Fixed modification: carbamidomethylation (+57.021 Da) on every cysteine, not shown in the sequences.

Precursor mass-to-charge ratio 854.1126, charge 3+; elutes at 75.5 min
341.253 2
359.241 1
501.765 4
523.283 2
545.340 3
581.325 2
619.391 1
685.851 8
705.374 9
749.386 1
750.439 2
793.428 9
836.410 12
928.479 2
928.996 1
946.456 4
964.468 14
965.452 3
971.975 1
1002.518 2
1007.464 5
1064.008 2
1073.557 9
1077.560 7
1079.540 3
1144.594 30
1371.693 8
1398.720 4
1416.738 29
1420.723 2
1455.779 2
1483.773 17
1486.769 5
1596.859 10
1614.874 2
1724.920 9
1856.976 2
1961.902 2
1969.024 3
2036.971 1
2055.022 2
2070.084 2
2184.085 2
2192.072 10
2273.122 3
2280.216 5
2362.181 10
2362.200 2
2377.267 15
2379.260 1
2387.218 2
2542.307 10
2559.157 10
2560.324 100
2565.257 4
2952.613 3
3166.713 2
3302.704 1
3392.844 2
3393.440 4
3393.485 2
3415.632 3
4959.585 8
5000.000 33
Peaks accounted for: 359.24: y3; 545.34: y5; 705.37: y6; 836.41: y7; 964.47: y8; 1077.56: y9; 1416.74: y12; 2055.02: y18; 2192.07: y19; 2362.18: y21; 619.39: b6; 750.44: b7; 1002.52: b9; 501.77: b9++; 1073.56: b10; 1144.59: b11; 685.85: b13++; 1483.77: b14; 1596.86: b15; 1724.92: b16; 928.48: b17++; 2273.12: b21; 946.46: y8-H2O; 1398.72: y12-H2O; 2184.09: b20-H2O; 1455.78: a14; 2560.32: p
Peptide: VVGIHIMDHAAPEIIQMCSVAIR
Confidence: 99%
Mass error: +1.4 ppm
Explained intensity: 65%

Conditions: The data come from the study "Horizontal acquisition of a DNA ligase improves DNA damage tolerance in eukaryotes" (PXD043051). The material is from Adineta vaga. Protein digestion was performed with trypsin. The peptides were measured on timsTOF Pro.